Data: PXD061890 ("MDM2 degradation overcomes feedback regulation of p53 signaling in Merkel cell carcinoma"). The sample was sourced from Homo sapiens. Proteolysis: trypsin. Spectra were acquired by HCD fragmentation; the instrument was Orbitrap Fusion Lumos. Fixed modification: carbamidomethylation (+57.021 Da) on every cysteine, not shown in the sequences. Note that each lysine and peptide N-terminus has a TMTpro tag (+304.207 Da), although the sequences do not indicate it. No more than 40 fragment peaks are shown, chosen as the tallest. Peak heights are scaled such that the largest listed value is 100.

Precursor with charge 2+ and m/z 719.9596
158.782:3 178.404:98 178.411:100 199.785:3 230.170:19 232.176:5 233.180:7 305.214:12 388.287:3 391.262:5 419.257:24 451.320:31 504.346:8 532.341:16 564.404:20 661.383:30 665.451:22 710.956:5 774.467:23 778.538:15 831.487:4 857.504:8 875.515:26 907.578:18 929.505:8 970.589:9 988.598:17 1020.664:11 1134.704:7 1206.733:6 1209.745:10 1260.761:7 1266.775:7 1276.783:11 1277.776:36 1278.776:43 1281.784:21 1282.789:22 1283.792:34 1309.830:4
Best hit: NIEITIK
Certainty: 0.99
Chemical formula: C53[13C]14H117N11[15N]4O18
Monoisotopic mass: 1437.9052 Da
Mass error: -0.4 ppm
Bonds covered: 6 of 6
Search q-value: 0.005
Protein: Gamma-adducin (ADD3, Q9UEY8)
Position in protein: 657-663
Species: Homo sapiens
Termini: one end was not made by the enzyme
Fragment annotation:
305.214: cleaved tag
391.262: a1
419.257: b1
451.320: y1
504.346: a2
532.341: b2
564.404: y2
661.383: b3
665.451: y3
710.956: parent-H2O++
774.467: b4
778.538: y4
857.504: b5-H2O
875.515: b5
907.578: y5
970.589: b6-H2O
988.598: b6
1020.664: y6